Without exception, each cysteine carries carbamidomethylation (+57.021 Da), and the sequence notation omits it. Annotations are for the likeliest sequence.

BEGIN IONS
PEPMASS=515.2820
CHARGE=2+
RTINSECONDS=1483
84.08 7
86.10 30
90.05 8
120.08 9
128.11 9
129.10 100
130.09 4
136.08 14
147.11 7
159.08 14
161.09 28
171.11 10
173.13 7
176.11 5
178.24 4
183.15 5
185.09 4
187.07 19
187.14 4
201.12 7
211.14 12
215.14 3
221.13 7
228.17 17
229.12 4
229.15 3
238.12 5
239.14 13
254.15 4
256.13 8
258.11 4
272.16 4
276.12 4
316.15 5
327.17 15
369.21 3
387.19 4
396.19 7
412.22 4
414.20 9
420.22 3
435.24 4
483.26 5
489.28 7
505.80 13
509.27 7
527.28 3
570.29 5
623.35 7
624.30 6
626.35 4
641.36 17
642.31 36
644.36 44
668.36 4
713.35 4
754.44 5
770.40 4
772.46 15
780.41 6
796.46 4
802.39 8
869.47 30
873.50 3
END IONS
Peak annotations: y1+ = 90.05 | y2+ = 161.09 | y3+ = 276.12 | y9+ = 802.39 | b2+ = 228.17 | b7+ = 641.36 | b8+ = 754.44 | b9+ = 869.47 | b9++ = 435.24 | y3-H2O+ = 258.11 | b2-NH3+ = 211.14 | b7-H2O+ = 623.35 | b8-NH3++ = 369.21 | int(PSA-H2O) = 238.12 | int(ASI-H2O) = 254.15 | int(PSA) = 256.13 | int(ASI) = 272.16 | int(SID) = 316.15 | int(PSAA) = 327.17 | int(ASID) = 387.19 | int(PSAAS) = 414.20 | int(PSAASI) = 527.28 | immonium K-NH3 = 84.08 | immonium L/I = 86.10
Peptide: VKPSAASIDAA - very high
Matched intensity: 36%
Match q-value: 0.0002
Protein's organism: Streptomyces avidinii
Specificity: one end was not made by the enzyme
Residues whose order the peaks leave open: V1-K2, P3-S7

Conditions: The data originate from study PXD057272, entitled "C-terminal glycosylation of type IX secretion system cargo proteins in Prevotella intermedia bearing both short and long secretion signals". Sample from Prevotella intermedia ATCC 25611 = DSM 20706. Digestion was done with trypsin. The mass spectrometer was Orbitrap Fusion Lumos.